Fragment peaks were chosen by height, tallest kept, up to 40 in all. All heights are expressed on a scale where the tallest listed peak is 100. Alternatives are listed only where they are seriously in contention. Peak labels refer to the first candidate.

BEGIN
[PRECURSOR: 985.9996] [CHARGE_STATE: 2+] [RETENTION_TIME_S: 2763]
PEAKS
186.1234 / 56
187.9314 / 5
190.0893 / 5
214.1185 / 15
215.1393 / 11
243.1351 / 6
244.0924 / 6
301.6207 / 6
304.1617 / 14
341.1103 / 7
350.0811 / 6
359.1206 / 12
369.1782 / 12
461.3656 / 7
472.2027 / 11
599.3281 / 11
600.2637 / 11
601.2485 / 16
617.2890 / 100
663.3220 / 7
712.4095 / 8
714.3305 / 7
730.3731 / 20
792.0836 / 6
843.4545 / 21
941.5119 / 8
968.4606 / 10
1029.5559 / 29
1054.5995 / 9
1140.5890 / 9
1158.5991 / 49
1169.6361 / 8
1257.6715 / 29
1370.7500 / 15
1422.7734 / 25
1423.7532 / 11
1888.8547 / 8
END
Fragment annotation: y2 +ER (304.16), y5 +PSE (617.29), y6 +I (730.37), y7 +L (843.45), y9 +SV (1029.56), y10 +E (1158.60), y11 +V (1257.67), y12 +L (1370.75), b2 +LE (243.14), b4 +DN (472.20), b5 +E (601.25), b6 +L (714.33), y5-NH3 (600.26), y10-H2O (1140.59), a2 (215.14), internal-NE (244.09), internal-EDN-H2O (341.11), internal-EDN (359.12)
Top hit: LEDNELVESVLIPSEER - 99%
Chemical formula: C84H139N21O33
Precursor mass error: +0.1 ppm
Share of listed intensity explained: 62%
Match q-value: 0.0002
From protein: Probable dual-specificity RNA methyltransferase RlmN (rlmN, Q8KD71)
Location: 112-128
Taxon: Chlorobaculum tepidum
Precursor neutral mass: 1969.985 Da
Order not shown by the fragments: L1-E2, D3-N4, S9-V10, P13-E15, E16-R17

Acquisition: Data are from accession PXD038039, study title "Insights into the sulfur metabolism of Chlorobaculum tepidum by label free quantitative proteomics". The sample is from Chlorobaculum tepidum TLS. The protein sample was treated with trypsin for digestion. These are HCD spectra.